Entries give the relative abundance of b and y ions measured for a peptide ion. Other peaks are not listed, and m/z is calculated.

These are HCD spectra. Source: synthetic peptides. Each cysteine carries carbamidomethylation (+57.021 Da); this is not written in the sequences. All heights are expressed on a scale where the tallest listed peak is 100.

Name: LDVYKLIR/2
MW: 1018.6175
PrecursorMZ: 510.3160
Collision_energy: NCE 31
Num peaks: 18
175.119 16 y1
229.118 54 b2
265.195 3 y4^2
288.203 11 y2
310.176 9 b5^2
328.187 27 b3
346.726 23 y5^2
396.261 77 y6^2
401.287 38 y3
453.774 84 y7^2
491.250 3 b4
529.382 67 y4
619.345 3 b5
692.445 100 y5
732.429 5 b6
791.514 43 y6
845.513 2 b7
906.541 33 y7

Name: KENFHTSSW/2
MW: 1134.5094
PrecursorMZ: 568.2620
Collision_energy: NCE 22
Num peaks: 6
205.097 100 y1
292.129 67 y2
466.217 67 b8^2
656.315 33 b5
844.395 33 b7
931.427 33 b8

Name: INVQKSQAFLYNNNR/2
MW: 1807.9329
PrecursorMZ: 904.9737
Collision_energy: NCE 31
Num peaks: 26
175.119 5 y1
228.134 77 b2
289.162 4 y2
327.203 28 b3
403.205 6 y3
455.261 10 b4
517.248 17 y4
583.356 3 b5
670.388 8 b6
677.847 16 y11^2
680.311 28 y5
741.876 11 y12^2
791.410 16 y13^2
793.395 24 y6
798.447 4 b7
848.432 11 y14^2
869.484 6 b8
940.464 37 y7
1011.501 37 y8
1016.552 1 b9
1129.636 1 b10
1139.559 34 y9
1226.591 100 y10
1354.686 41 y11
1482.745 17 y12
1581.813 4 y13

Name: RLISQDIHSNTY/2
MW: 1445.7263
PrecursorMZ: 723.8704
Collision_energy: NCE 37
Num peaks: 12
182.081 3 y1
270.192 1 b2
283.129 4 y2
383.277 4 b3
470.309 2 b4
482.272 14 b8^2
525.788 8 b9^2
582.810 5 b10^2
598.367 4 b5
713.394 100 b6
826.478 40 b7
963.537 7 b8

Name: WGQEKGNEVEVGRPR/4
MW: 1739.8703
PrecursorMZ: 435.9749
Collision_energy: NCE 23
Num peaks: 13
244.108 2 b2
292.685 4 y5^2
357.206 7 y6^2
406.741 8 y7^2
414.230 4 y11^3
457.244 4 y12^3
471.262 6 y8^2
499.930 8 y13^3
518.938 100 y14^3
528.283 4 y9^2
556.794 14 y10^2
620.841 2 y11^2
685.363 2 y12^2

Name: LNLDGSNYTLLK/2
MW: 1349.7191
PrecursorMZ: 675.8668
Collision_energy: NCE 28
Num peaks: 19
147.113 13 y1
228.134 100 b2
260.197 12 y2
341.218 12 b3
373.281 7 y3
456.245 13 b4
474.329 9 y4
562.303 9 y10^2
619.325 5 y11^2
637.392 6 y5
751.435 10 y6
838.467 11 y7
895.488 68 y8
978.453 1 b9
1010.515 89 y9
1091.537 4 b10
1123.599 50 y10
1204.621 1 b11
1237.642 10 y11

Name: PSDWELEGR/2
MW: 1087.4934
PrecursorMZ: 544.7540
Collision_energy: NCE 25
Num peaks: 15
175.119 2 y1
185.092 31 b2
232.140 20 y2
300.119 35 b3
361.183 14 y3
395.198 2 y6^2
474.267 31 y4
486.198 10 b4
603.310 42 y5
615.241 14 b5
728.325 6 b6
789.389 45 y6
857.368 8 b7
904.416 76 y7
991.448 100 y8

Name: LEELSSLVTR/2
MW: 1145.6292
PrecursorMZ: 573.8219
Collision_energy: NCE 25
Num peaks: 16
175.119 8 y1
243.134 75 b2
276.167 12 y2
372.177 44 b3
375.235 10 y3
452.759 2 y8^2
485.261 10 b4
488.319 10 y4
517.280 3 y9^2
572.293 4 b5
575.351 25 y5
662.383 74 y6
775.467 37 y7
871.477 2 b8
904.510 100 y8
1033.552 11 y9

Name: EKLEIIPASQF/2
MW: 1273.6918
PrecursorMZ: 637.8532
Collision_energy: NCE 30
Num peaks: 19
166.086 23 y1
258.145 8 b2
294.145 14 y2
363.723 1 b6^2
371.229 19 b3
381.177 12 y3
412.250 4 b7^2
447.768 2 b8^2
452.214 3 y4
491.284 1 b9^2
500.271 9 b4
549.267 100 y5
613.356 25 b5
662.351 17 y6
726.440 49 b6
823.492 2 b7
894.529 11 b8
981.562 8 b9
1109.620 5 b10

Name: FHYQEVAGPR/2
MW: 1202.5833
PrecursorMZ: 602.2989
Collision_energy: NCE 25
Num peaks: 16
175.119 2 y1
272.172 2 y2
285.135 83 b2
329.193 7 y3
400.230 6 y4
448.198 19 b3
499.299 8 y5
528.765 48 y9^2
576.257 4 b4
628.341 10 y6
705.299 4 b5
756.400 27 y7
804.367 4 b6
875.405 4 b7
919.463 100 y8
932.426 1 b8

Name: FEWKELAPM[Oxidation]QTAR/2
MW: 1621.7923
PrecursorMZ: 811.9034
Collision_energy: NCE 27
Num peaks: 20
175.119 4 y1
246.156 3 y2
277.118 19 b2
347.204 2 y3
463.198 20 b3
475.262 3 y4
580.808 27 y10^2
591.293 11 b4
622.298 2 y5
673.848 71 y11^2
719.350 100 y6
720.335 48 b5
738.369 7 y12^2
790.388 68 y7
833.419 32 b6
903.472 53 y8
904.456 56 b7
1032.514 61 y9
1160.609 13 y10
1346.688 3 y11

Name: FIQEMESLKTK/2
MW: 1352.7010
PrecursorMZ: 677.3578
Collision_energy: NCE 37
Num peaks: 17
147.113 40 y1
248.160 92 y2
261.160 60 b2
376.255 100 y3
389.218 33 b3
418.731 6 y7^2
489.340 36 y4
518.261 13 b4
547.282 4 y9^2
576.372 85 y5
603.824 4 y10^2
649.301 2 b5
705.414 54 y6
836.455 72 y7
965.497 78 y8
1093.556 44 y9
1206.640 6 y10